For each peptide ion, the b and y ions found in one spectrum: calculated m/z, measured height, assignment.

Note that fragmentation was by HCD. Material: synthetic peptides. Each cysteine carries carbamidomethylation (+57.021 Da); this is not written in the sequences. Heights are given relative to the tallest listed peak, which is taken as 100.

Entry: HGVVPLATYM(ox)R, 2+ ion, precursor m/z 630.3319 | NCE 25
175.119 Th, 3 (y1)
195.088 Th, 38 (b2)
294.156 Th, 55 (b3)
322.154 Th, 1 (y2)
393.224 Th, 100 (b4)
434.223 Th, 5 (y7^2)
483.758 Th, 1 (y8^2)
485.218 Th, 1 (y3)
490.277 Th, 1 (b5)
561.802 Th, 1 (y10^2)
586.265 Th, 3 (y4)
603.361 Th, 3 (b6)
657.302 Th, 4 (y5)
674.398 Th, 2 (b7)
770.387 Th, 2 (y6)
775.446 Th, 1 (b8)
867.439 Th, 89 (y7)
938.509 Th, 1 (b9)
966.508 Th, 30 (y8)
1065.576 Th, 15 (y9)
1085.545 Th, 1 (b10)
1122.598 Th, 19 (y10)

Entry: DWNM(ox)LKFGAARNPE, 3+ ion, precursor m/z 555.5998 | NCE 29
148.060 Th, 5 (y1)
245.113 Th, 14 (y2)
293.651 Th, 1 (y5^2)
302.114 Th, 23 (b2)
329.169 Th, 2 (y6^2)
357.680 Th, 2 (y7^2)
359.156 Th, 2 (y3)
402.689 Th, 2 (b6^2)
416.156 Th, 5 (b3)
431.214 Th, 4 (y8^2)
476.223 Th, 1 (b7^2)
495.262 Th, 10 (y9^2)
504.734 Th, 1 (b8^2)
515.257 Th, 6 (y4)
551.804 Th, 11 (y10^2)
563.192 Th, 8 (b4)
586.294 Th, 16 (y5)
625.322 Th, 20 (y11^2)
653.822 Th, 1 (b11^2)
657.331 Th, 10 (y6)
676.276 Th, 5 (b5)
682.343 Th, 100 (y12^2)
710.843 Th, 8 (b12^2)
714.353 Th, 26 (y7)
775.383 Th, 2 (y13^2)
804.371 Th, 1 (b6)
861.421 Th, 23 (y8)
989.516 Th, 3 (y9)
1008.461 Th, 1 (b8)
1102.600 Th, 1 (y10)

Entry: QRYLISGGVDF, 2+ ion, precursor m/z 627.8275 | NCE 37
166.086 Th, 100 (y1)
281.113 Th, 46 (y2)
285.167 Th, 11 (b2)
448.230 Th, 9 (b3)
545.288 Th, 3 (b10^2)
561.314 Th, 29 (b4)
674.398 Th, 25 (b5)
761.430 Th, 11 (b6)
818.452 Th, 13 (b7)
875.473 Th, 84 (b8)
974.542 Th, 11 (b9)
1089.569 Th, 25 (b10)

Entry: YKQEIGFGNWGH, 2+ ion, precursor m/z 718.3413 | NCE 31
156.077 Th, 92 (y1)
213.098 Th, 60 (y2)
292.166 Th, 67 (b2)
359.159 Th, 1 (y6^2)
399.178 Th, 36 (y3)
420.224 Th, 43 (b3)
444.212 Th, 3 (y8^2)
513.220 Th, 14 (y4)
549.267 Th, 15 (b4)
570.242 Th, 44 (y5)
572.762 Th, 1 (y10^2)
636.810 Th, 27 (y11^2)
662.351 Th, 12 (b5)
717.310 Th, 21 (y6)
719.372 Th, 4 (b6)
774.332 Th, 100 (y7)
866.441 Th, 4 (b7)
887.416 Th, 45 (y8)
923.462 Th, 1 (b8)
1016.458 Th, 29 (y9)
1037.505 Th, 3 (b9)
1144.517 Th, 19 (y10)
1223.584 Th, 2 (b10)
1272.612 Th, 1 (y11)
1280.606 Th, 4 (b11)

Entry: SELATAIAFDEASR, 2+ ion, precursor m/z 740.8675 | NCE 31
175.119 Th, 7 (y1)
217.082 Th, 61 (b2)
262.151 Th, 4 (y2)
330.166 Th, 47 (b3)
333.188 Th, 6 (y3)
401.203 Th, 16 (b4)
454.727 Th, 1 (y8^2)
462.231 Th, 17 (y4)
502.251 Th, 8 (b5)
573.288 Th, 12 (b6)
577.258 Th, 14 (y5)
686.372 Th, 3 (b7)
724.326 Th, 45 (y6)
757.409 Th, 2 (b8)
795.363 Th, 100 (y7)
908.447 Th, 71 (y8)
979.484 Th, 48 (y9)
1080.532 Th, 60 (y10)
1151.569 Th, 31 (y11)
1264.653 Th, 8 (y12)

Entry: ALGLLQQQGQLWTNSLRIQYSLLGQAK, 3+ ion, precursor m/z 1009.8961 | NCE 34
147.113 Th, 10 (y1)
185.128 Th, 30 (b2)
218.150 Th, 22 (y2)
242.150 Th, 100 (b3)
346.208 Th, 7 (y3)
355.234 Th, 49 (b4)
403.230 Th, 48 (y4)
468.318 Th, 10 (b5)
516.314 Th, 22 (y5)
596.377 Th, 7 (b6)
629.398 Th, 7 (y6)
638.872 Th, 2 (y11^2)
716.430 Th, 11 (y7)
724.435 Th, 4 (b7)
738.930 Th, 3 (y13^2)
795.952 Th, 5 (y14^2)
846.476 Th, 19 (y15^2)
852.494 Th, 3 (b8)
879.493 Th, 9 (y8)
939.515 Th, 23 (y16^2)
996.057 Th, 13 (y17^2)
1007.552 Th, 6 (y9)
1060.087 Th, 6 (y18^2)
1088.597 Th, 30 (y19^2)
1152.627 Th, 15 (y20^2)
1200.145 Th, 5 (b21^2)
1216.656 Th, 15 (y21^2)
1280.685 Th, 12 (y22^2)
1337.227 Th, 6 (y23^2)
1476.853 Th, 5 (y13)
1590.896 Th, 3 (y14)
1691.944 Th, 6 (y15)

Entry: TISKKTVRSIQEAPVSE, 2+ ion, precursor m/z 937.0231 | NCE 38
148.060 Th, 27 (y1)
215.139 Th, 44 (b2)
235.092 Th, 94 (y2)
302.171 Th, 19 (b3)
334.161 Th, 17 (y3)
431.214 Th, 100 (y4)
502.251 Th, 15 (y5)
558.361 Th, 9 (b5)
621.880 Th, 27 (b11^2)
659.409 Th, 12 (b6)
686.401 Th, 56 (b12^2)
721.920 Th, 74 (b13^2)
770.446 Th, 27 (b14^2)
914.578 Th, 20 (b8)
1114.694 Th, 13 (b10)
1115.569 Th, 9 (y10)
1214.638 Th, 9 (y11)
1242.753 Th, 22 (b11)
1315.685 Th, 45 (y12)
1371.795 Th, 83 (b12)
1442.833 Th, 56 (b13)
1443.780 Th, 45 (y13)
1658.907 Th, 14 (y15)